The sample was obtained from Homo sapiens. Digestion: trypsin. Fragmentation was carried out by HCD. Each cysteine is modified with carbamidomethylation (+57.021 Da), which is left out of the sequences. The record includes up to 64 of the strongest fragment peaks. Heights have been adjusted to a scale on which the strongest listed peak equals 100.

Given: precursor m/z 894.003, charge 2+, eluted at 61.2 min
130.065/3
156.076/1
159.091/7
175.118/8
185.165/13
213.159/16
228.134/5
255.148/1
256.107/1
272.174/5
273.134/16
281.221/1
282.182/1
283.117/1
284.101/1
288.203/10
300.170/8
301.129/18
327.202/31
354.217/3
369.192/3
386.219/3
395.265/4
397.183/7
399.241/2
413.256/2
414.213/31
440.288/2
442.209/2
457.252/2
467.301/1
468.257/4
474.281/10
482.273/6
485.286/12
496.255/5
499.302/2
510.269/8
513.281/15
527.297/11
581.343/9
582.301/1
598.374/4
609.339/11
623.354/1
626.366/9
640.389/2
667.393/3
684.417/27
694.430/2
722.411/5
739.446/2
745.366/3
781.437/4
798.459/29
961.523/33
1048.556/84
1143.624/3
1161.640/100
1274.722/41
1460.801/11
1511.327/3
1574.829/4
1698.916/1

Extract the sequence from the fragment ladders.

Neutral precursor mass: 1785.991 Da, from m/z 894.003 at charge 2+.

We read the y series from the C-terminus, starting from water plus a proton (19.018):
y1 175.118: +156.100 = R
y2 288.203: +113.085 = L/I
y3 474.281: +186.078 = W
y5 684.417: +210.136 = a gap (could be L/I + P, in either order)
y6 798.459: +114.042 = N
y7 961.523: +163.064 = Y
y8 1048.556: +87.033 = S
y9 1161.640: +113.084 = L/I
y10 1274.722: +113.082 = L/I
y11 1460.801: +186.079 = W
What is left from the last y ion to MH+: 326.20 = an open gap

b ladder, starting at 1.007 for a proton, read from the N-terminus:
b2 213.159: +212.152 = a gap (could be L/I + V, in either order)
b3 327.202: +114.043 = N
b4 513.281: +186.079 = W
b5 626.366: +113.085 = L/I
b6 739.446: +113.080 = L/I

So far the sequence reads <212.152>NWLLSYN<210.136>WLR, with masses in place of the unread parts. L = Leu or Ile.

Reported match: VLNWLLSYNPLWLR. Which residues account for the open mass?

212.152: VL, 212.152 by calculation
210.136: PL, 210.137 by calculation
Its calculated mass is 1785.993 Da, and the precursor gives 1785.991.

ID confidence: very strong
Peaks accounted for:
y(1)+	175.118
y(2)+	288.203
y(3)+	474.281
y(5)+	684.417
y(6)+	798.459
y(7)+	961.523
y(8)+	1048.556
y(9)+	1161.640
y(10)+	1274.722
y(11)+	1460.801
b(2)+	213.159
b(3)+	327.202
b(4)+	513.281
b(5)+	626.366
b(6)+	739.446
y(3)-NH3+	457.252
y(5)-NH3+	667.393
y(6)-NH3+	781.437
y(9)-H2O+	1143.624
b(4)-NH3+	496.255
b(5)-NH3+	609.339
a(2)+	185.165
a(4)+	485.286
a(5)+	598.374
int. LN	228.134
int. WL-CO	272.174
int. NW-CO	273.134
int. WL	300.170
int. NW	301.129
int. WLL	413.256
int. LNW	414.213
int. LNWL	527.297
immonium W	159.091